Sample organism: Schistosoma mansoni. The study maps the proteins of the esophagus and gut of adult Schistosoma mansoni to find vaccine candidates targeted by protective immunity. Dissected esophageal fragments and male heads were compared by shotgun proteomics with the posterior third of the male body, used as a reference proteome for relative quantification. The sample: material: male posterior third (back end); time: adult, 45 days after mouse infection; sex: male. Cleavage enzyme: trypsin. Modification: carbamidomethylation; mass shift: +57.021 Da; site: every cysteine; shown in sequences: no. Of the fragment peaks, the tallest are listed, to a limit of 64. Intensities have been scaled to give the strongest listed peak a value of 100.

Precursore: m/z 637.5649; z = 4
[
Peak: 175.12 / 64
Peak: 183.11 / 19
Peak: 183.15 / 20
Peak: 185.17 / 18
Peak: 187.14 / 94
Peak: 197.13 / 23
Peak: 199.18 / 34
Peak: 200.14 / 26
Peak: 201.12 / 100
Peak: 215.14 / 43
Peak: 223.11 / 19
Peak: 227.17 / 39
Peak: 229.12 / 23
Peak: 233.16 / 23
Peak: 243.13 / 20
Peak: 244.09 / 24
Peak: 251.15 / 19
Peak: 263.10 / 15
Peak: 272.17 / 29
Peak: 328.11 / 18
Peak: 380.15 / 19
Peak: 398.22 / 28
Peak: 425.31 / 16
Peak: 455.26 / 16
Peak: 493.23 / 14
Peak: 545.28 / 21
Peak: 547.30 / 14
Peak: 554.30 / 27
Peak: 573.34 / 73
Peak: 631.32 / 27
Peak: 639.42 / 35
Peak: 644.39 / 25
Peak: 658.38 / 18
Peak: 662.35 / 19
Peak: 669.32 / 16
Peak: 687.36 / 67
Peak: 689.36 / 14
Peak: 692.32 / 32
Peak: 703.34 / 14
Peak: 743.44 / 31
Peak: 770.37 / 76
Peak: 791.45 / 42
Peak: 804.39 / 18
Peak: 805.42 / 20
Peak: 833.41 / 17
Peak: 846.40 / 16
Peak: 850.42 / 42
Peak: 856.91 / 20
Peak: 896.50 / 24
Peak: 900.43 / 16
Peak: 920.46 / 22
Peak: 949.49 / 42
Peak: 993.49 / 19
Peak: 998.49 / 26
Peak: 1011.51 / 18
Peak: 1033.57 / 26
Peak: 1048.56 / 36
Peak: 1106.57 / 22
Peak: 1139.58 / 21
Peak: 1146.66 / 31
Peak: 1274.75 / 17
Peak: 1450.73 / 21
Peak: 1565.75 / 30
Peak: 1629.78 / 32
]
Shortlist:
1. TLENISLFDEM(+15.99)VQDHDRDILK (confidence 90%)
Theoretical neutral mass: 2546.2323 Da
Matched intensity: 16%
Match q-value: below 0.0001
Protein's organism: Schistosoma mansoni
Observed mass: 2546.230 Da
Identified fragments: {"187.14": "y3++", "896.50": "y7", "1011.51": "y8", "1139.58": "y9", "1629.78": "y13", "215.14": "b2", "1450.73": "y12-CH4SO", "1565.75": "y13-CH4SO", "197.13": "b2-H2O"}